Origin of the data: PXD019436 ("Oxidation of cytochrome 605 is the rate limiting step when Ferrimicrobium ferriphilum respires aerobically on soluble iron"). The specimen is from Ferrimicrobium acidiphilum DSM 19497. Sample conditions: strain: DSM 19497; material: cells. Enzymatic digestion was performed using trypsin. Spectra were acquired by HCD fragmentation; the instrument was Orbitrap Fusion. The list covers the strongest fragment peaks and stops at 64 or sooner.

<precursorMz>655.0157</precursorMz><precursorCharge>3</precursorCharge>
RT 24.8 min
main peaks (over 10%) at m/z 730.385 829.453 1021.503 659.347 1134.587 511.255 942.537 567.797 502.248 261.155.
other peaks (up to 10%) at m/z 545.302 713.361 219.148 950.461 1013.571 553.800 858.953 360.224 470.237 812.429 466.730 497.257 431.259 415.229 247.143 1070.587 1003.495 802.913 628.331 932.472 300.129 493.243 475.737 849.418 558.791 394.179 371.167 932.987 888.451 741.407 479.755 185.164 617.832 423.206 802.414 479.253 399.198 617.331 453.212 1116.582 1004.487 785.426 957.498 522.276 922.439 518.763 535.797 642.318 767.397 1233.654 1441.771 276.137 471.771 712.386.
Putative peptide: VFM(+15.99)KPETTALVANNAVNK, almost certain
Mods: oxidation on M3 | Theoretical neutral mass: 1962.0244 Da | Mass error: +0.4 ppm | Intensity explained: 89% | Backbone bonds with an ion: 14 of 17 | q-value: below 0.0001 | Source protein: Cyclic pyranopterin monophosphate synthase (moaC, A0A0D8FXC7) | Organism: Ferrimicrobium acidiphilum | Neutral mass: 1962.025 Da | Residues the ladder does not order: P5-T7, N17-K18
Fragment assignments:
mz,ion
219.148,a(2)
247.143,b(2)
261.155,y(2)
276.137,int. M(+15.99)K
300.129,int. ANN
360.224,y(3)
371.167,int. ANNA
394.179,b(3)
399.198,int. VANN
415.229,y(8) 2+
423.206,int. FM(+15.99)K
431.259,y(4)
466.730,b(8)-H2O 2+
471.771,y(9) 2+
475.737,b(8) 2+
502.248,b(9)-H2O 2+
511.255,b(9) 2+
522.276,b(4)
545.302,y(5)
558.791,b(10)-H2O 2+
567.797,b(10) 2+
617.331,b(11) 2+
617.832,b(11) 2+ 13C
642.318,y(6)-NH3
659.347,y(6)
712.386,y(14)-H2O 2+
713.361,y(7)-NH3
730.385,y(7)
785.426,y(15) 2+
802.414,b(15) 2+
802.913,b(15) 2+ 13C
812.429,y(8)-NH3
829.453,y(8)
849.418,b(7)
858.953,y(16) 2+
932.472,y(17) 2+
942.537,y(9)
950.461,b(8)
957.498,b(9)-CH4SO
1003.495,b(9)-H2O
1004.487,b(9)-NH3
1013.571,y(10)
1021.503,b(9)
1070.587,b(10)-CH4SO
1116.582,b(10)-H2O
1134.587,b(10)
1233.654,b(11)
1441.771,y(14)